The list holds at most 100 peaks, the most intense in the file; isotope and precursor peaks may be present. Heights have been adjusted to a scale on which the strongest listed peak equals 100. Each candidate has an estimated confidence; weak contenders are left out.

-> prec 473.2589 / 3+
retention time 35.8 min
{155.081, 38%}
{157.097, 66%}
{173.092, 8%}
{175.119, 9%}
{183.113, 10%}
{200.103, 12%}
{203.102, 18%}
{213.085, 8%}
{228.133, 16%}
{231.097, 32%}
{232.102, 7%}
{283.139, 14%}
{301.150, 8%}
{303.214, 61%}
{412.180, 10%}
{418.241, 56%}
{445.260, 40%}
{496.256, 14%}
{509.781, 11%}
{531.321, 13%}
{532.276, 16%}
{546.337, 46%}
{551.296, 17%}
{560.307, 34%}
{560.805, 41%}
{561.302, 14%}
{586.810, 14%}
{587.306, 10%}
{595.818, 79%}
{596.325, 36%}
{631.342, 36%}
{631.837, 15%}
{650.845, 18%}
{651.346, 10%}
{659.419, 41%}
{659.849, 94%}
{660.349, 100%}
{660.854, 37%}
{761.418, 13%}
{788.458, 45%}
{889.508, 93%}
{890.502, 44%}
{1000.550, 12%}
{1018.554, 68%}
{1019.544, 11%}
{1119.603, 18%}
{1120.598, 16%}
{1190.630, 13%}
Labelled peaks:
mz,ion
155.081,internal-AT-18
157.097,b2
173.092,internal-AT
200.103,internal-GAA
203.102,internal-TE-28
213.085,internal-TE-18
228.133,b3
231.097,internal-TE
232.102,internal-TE isotope
301.150,internal-GAAT
303.214,y2
418.241,y3
445.260,y7^2
509.781,y8^2
546.337,y4
551.296,y9-18^2
560.307,y9^2
560.805,y9^2 isotope
561.302,y9^2 2nd isotope
586.810,y10-18^2
595.818,y10^2
596.325,y10^2 isotope
631.342,y11^2
650.845,y12-18^2
651.346,y12-18^2 isotope
659.419,y5
659.849,y12^2
660.349,y12^2 isotope
660.854,y12^2 2nd isotope
788.458,y6
889.508,y7
1018.554,y8
1119.603,y9
1120.598,y9 isotope
1190.630,y10
Hits:
  VGAATETELKDRK, probability 99%
PTMs: none | Molecular formula: C59H104N18O22 | Bonds covered: 11 of 12 | Observed mass: 1416.755 Da | Stretches of unproven order: R12-K13

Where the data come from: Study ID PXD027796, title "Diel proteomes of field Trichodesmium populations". Recorded for this sample: organism: Trichodesmium; material: colonies of mixed morphology; setting: open ocean surface, subtropical Atlantic; extract: SDS protein extract, tryptic digest. The protease here was trypsin. The instrument used was Q Exactive HF.